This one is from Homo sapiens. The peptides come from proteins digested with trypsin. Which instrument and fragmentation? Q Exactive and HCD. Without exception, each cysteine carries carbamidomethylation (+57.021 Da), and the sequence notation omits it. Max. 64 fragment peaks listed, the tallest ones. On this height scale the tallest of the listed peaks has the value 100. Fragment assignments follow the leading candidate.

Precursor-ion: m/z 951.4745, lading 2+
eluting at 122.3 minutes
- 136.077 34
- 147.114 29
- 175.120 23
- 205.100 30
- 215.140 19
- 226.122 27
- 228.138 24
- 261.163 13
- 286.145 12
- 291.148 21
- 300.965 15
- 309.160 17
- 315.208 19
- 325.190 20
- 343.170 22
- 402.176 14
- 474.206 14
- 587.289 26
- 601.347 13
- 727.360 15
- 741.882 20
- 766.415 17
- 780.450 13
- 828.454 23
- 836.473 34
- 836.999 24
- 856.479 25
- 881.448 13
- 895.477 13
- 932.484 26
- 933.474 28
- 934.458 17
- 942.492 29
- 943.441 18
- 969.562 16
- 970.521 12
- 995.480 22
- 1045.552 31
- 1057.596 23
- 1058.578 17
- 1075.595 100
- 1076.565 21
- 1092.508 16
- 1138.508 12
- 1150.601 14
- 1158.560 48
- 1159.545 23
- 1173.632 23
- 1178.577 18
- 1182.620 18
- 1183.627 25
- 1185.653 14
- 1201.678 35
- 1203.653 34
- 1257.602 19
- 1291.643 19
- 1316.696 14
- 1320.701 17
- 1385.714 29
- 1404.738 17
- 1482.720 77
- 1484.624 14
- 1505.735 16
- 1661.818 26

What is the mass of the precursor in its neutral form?
Neutral mass: 1900.934 Da; formula: (m/z − 1.00728) × 2.

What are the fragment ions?
y1 +K 147.11
y6 766.42
y7 +D 881.45
y8 +N 995.48
y9 +Y 1158.56
y10 +V 1257.60
y12 +PQ 1482.72
y12(2+) 741.88
b2 +FG 205.10
y5-H2O 601.35
b4-H2O 402.18
PQV internal 325.19
Y immonium 136.08

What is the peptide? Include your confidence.
FGSQPQVYNDFLDIMK, 0.99

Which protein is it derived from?
Paired amphipathic helix protein Sin3a (SIN3A, Q96ST3), residues 137 to 152.

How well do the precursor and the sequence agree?
Against the calculated m/z of 951.4587, the error is +16.6 ppm.